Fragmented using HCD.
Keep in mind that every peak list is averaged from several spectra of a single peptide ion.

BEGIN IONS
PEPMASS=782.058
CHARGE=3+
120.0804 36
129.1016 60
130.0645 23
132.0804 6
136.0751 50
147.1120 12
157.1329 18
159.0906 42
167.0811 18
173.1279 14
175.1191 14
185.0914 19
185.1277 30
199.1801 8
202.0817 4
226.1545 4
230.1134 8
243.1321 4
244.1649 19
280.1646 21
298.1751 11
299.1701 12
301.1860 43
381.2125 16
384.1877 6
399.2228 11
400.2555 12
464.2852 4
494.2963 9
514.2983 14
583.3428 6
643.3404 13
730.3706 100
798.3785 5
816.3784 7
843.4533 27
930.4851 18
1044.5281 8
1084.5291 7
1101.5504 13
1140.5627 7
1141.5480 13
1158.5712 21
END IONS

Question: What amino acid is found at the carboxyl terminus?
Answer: Lysine, i.e. K.

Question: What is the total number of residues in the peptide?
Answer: Number of residues: 24.

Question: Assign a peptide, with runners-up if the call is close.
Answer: LAPSLTLGCGSWGGNSISENVGPK
Confidence: 0.99
Could also be: none in contention

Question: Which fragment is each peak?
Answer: y7 730.3706, y1-H2O 129.1016, y3 301.1860, immonium W 159.0906, b2 185.1277, y8 843.4533, int PSL-H2O 280.1646, y12 1158.5712, int PS 185.0914, y2 244.1649, y9 930.4851, a2 157.1329, int PS-H2O 167.0811, y5 514.2983, y6 643.3404, y11 1101.5504, y12-NH3 1141.5480, y4 400.2555, y1 147.1120, int PSL 298.1751, int PSLT 399.2228, y10 1044.5281, y12-H2O 1140.5627, y11-NH3 1084.5291, b6 583.3428, b5-H2O 464.2852, y2-H2O 226.1545, int NS 202.0817

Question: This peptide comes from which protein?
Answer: Bifunctional aldehyde-alcohol dehydrogenase AdhE (adhE, P0A9Q7), residues 413 to 436.

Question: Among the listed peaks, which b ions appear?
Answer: b2 and b6.

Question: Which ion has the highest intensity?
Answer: Ion: y7. m/z: 730.3706. Corresponds to the last 7 residues (SENVGPK), charge 1+.

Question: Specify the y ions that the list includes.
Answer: y1, y2, y3, y4, y5, y6, y7, y8, y9, y10, y11 and y12.